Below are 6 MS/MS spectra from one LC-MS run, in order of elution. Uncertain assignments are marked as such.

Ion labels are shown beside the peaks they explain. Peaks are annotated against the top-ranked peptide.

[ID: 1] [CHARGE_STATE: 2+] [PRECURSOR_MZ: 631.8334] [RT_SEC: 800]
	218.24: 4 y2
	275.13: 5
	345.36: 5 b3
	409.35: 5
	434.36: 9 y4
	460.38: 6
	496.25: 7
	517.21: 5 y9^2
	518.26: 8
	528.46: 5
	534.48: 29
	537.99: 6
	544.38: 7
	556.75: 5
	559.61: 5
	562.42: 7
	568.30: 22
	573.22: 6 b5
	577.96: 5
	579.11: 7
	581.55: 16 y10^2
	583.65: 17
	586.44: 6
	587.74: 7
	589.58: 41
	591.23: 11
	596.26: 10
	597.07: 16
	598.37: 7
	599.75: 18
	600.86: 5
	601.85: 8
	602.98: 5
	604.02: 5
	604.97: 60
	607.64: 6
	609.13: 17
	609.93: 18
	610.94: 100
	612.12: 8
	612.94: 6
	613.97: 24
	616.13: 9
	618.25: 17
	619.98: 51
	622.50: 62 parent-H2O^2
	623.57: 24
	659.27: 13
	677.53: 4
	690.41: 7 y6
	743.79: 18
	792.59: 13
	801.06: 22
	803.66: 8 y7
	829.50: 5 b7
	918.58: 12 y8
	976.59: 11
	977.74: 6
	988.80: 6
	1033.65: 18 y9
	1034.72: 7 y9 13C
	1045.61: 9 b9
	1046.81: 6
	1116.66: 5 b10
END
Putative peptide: TKDDLAK[Carbamidomethyl]SEAK (confidence 0.55)

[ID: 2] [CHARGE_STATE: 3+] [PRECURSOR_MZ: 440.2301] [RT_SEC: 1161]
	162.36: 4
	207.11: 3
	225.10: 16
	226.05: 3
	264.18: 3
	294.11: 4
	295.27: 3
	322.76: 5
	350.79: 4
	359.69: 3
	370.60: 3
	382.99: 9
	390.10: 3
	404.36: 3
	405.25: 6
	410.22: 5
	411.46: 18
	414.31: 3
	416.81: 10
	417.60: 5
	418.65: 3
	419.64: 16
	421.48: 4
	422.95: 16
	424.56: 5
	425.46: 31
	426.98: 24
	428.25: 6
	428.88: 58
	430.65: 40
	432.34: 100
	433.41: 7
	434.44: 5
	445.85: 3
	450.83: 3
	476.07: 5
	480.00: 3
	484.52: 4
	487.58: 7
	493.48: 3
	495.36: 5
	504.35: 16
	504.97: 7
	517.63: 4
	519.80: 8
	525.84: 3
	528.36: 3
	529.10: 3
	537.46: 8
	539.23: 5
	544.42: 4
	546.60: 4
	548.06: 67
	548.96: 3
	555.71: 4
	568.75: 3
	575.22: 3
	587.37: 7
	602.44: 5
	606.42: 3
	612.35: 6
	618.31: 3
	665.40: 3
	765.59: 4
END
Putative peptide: not identified

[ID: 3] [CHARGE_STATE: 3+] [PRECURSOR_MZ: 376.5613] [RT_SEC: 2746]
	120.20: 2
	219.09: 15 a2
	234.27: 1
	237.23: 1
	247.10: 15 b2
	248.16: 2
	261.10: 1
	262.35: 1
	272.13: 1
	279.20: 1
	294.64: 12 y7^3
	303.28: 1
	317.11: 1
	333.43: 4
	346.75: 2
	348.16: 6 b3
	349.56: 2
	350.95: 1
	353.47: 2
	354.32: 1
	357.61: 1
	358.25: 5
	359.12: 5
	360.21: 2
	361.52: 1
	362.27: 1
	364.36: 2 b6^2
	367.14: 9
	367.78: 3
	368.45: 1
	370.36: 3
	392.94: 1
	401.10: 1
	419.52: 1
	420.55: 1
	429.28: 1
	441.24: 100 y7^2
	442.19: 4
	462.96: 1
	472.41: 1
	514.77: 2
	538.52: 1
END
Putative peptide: VFTKH[Carbamidomethyl]GLLR (confidence 0.30) / VFTK[Carbamidomethyl]HGLLR (confidence 0.25)
The fragments leave the site open.

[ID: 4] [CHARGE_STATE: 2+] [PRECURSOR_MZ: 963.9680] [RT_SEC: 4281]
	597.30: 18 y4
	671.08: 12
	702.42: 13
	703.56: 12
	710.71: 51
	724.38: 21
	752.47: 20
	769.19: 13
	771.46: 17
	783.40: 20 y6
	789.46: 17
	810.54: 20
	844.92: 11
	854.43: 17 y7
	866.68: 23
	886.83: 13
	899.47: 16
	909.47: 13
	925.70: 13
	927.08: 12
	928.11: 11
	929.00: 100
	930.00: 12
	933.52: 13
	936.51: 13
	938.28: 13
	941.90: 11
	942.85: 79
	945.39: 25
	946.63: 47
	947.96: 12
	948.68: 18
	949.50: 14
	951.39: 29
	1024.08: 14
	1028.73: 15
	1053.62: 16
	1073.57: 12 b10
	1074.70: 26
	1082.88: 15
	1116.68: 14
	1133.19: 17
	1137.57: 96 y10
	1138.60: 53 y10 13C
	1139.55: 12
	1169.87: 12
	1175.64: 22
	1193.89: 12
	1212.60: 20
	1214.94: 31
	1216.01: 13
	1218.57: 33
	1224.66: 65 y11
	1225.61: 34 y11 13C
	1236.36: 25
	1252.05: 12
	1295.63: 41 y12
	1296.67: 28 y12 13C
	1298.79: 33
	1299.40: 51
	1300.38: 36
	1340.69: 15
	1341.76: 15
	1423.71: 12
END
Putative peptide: LYILQ[Deamidated]ASPADAGEYVC[Carbamidomethyl]R (confidence 0.40) / LYILQASPADAGEYVC[Carbamidomethyl]R selected as M+1 (confidence 0.25)
The 1 Da shift has two readings: isotope or deamidation.

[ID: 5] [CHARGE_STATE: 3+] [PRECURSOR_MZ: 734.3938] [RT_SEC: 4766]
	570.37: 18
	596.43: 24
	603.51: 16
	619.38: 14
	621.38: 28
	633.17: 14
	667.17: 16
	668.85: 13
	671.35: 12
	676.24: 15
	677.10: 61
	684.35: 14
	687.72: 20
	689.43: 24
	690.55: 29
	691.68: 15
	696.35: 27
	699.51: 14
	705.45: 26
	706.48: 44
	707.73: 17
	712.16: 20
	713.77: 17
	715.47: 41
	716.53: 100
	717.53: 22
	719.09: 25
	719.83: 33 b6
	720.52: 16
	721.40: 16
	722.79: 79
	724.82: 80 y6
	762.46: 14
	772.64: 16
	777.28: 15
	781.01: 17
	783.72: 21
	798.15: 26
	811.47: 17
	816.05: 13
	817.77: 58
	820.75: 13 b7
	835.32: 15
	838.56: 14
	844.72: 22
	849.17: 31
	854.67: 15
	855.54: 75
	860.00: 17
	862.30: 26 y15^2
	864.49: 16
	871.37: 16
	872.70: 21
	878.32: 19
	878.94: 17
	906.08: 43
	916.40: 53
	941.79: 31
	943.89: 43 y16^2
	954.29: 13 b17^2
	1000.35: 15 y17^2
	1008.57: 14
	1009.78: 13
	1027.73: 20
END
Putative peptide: NSIYKLTGAIMHFGNMKFK selected as M+1 (confidence 0.80) / N[Deamidated]SIYKLTGAIMHFGNMKFK (confidence 0.05)
The 1 Da shift has two readings: isotope or deamidation.

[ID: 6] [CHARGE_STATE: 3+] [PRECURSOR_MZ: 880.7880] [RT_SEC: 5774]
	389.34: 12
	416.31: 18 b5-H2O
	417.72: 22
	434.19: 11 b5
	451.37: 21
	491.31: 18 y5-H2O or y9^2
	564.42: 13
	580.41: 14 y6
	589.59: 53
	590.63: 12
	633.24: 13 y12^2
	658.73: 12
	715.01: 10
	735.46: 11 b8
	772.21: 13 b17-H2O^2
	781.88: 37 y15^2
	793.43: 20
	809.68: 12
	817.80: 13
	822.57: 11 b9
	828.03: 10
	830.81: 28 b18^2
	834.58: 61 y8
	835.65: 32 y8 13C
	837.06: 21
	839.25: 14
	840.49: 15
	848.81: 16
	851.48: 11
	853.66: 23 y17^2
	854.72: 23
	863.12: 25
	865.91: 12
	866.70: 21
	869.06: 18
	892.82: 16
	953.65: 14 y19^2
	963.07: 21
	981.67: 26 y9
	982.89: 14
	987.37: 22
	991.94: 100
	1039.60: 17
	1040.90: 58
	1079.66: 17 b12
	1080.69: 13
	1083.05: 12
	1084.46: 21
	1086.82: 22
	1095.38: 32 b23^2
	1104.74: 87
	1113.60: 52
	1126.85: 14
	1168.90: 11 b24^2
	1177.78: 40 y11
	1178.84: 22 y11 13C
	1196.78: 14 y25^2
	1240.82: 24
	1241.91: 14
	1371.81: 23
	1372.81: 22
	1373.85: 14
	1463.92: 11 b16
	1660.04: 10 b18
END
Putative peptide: TFGGAPGFSLGSPLSSPVFPR[Deamidated]AGFGTK (confidence 0.90)

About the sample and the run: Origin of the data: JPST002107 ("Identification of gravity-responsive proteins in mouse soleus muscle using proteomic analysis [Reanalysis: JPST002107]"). The sample is from Mus musculus. Enzyme used for proteolysis: trypsin. MS2 spectra: CID, acquired on LTQ Orbitrap Elite. The fragment scans are low resolution (about ±0.5 m/z).